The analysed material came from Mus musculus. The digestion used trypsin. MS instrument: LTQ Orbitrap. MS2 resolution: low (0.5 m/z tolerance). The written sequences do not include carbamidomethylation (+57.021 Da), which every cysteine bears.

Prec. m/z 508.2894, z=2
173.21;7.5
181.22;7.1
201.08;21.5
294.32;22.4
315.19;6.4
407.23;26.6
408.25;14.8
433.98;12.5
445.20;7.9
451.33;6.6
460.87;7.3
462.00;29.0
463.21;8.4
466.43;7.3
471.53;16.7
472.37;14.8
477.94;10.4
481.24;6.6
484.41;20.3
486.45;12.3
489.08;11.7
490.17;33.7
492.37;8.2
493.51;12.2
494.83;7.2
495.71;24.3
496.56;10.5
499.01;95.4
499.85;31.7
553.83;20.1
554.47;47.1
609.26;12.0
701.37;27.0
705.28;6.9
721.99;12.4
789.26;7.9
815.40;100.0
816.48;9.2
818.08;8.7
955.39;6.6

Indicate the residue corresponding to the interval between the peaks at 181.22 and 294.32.
Gap of 113.10 observed, consistent with residue mass 113.08 for leucine or isoleucine (L/I).

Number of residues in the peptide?
Number of residues: 8.

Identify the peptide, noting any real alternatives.
AENFFILR[Label:13C(6)] (confidence 99%)

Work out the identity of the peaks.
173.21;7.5 a2
181.22;7.1 y1
201.08;21.5 b2
294.32;22.4 y2
315.19;6.4 b3
407.23;26.6 y3
408.25;14.8 ?
433.98;12.5 ?
445.20;7.9 b4-NH3
451.33;6.6 ?
460.87;7.3 ?
462.00;29.0 b4
463.21;8.4 ?
466.43;7.3 ?
471.53;16.7 ?
472.37;14.8 ?
477.94;10.4 ?
481.24;6.6 ?
484.41;20.3 ?
486.45;12.3 ?
489.08;11.7 ?
490.17;33.7 ?
492.37;8.2 ?
493.51;12.2 ?
494.83;7.2 ?
495.71;24.3 ?
496.56;10.5 ?
499.01;95.4 precursor-H2O²⁺
499.85;31.7 ?
553.83;20.1 ?
554.47;47.1 y4
609.26;12.0 b5
701.37;27.0 y5
705.28;6.9 b6-NH3
721.99;12.4 ?
789.26;7.9 ?
815.40;100.0 y6
816.48;9.2 y6 M+1
818.08;8.7 ?
955.39;6.6 ?

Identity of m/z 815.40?
The peak at m/z 815.40 is y6: the last 6 residues (NFFILR), charge 1+.

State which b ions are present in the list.
b2, b3, b4 and b5.

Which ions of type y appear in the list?
y1, y2, y3, y4, y5 and y6.